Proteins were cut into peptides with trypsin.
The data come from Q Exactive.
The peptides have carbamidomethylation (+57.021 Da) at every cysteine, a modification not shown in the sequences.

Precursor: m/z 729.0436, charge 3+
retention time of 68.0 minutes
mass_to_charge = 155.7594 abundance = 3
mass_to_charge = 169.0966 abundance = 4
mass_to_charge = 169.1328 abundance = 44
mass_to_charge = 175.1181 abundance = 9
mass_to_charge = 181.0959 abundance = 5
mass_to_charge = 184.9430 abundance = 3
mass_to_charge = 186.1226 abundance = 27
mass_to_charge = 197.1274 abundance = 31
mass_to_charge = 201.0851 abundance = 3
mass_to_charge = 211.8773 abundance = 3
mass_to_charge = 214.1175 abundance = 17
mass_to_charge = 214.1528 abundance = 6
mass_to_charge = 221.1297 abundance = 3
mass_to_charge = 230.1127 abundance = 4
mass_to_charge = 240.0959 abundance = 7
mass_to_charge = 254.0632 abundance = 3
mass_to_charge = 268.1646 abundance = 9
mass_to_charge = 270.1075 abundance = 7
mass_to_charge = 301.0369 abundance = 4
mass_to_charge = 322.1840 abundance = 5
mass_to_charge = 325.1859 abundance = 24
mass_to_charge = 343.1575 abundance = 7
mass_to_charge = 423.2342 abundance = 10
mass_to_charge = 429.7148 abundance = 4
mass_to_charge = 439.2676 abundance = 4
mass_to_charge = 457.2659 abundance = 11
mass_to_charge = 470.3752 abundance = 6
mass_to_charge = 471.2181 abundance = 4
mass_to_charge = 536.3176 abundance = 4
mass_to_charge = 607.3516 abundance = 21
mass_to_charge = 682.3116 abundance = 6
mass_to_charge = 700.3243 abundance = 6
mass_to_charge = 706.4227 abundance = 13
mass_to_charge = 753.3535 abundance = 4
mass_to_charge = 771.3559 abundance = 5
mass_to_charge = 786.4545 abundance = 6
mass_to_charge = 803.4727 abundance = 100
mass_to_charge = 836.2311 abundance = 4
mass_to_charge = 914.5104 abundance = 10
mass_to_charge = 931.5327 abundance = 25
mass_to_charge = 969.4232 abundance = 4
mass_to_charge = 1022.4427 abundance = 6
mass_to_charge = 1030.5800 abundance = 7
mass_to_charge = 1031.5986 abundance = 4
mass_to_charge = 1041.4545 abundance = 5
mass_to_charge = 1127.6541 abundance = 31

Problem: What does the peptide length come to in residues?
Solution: It contains 20 residues.

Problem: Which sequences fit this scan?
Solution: NVEQQTAESAPVQPVALTFR (99%)

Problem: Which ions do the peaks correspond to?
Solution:
175.1181 y1
322.1840 y2
423.2342 y3
536.3176 y4
607.3516 y5
706.4227 y6
803.4727 y7
931.5327 y8
1127.6541 y10
214.1175 b2
343.1575 b3
471.2181 b4
700.3243 b6
771.3559 b7
786.4545 y7-NH3
914.5104 y8-NH3
457.2659 y8-H2O++
682.3116 b6-H2O
753.3535 b7-H2O
969.4232 b9-H2O
1041.4545 b10-NH3
186.1226 a2
169.0966 internal AP
169.1328 internal PV-CO
197.1274 internal PV
201.0851 internal AE
230.1127 internal QT
268.1646 internal APV
325.1859 internal PVQ

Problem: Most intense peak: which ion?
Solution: The m/z 803.4727 peak is y7, meaning the last 7 residues (PVALTFR), charge 1+.

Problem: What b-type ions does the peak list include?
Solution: b2, b3, b4, b6 and b7.

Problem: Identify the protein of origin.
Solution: Uncharacterized protein (NITMOv2_0744, A0A0K2G8B8), residues 236 to 255.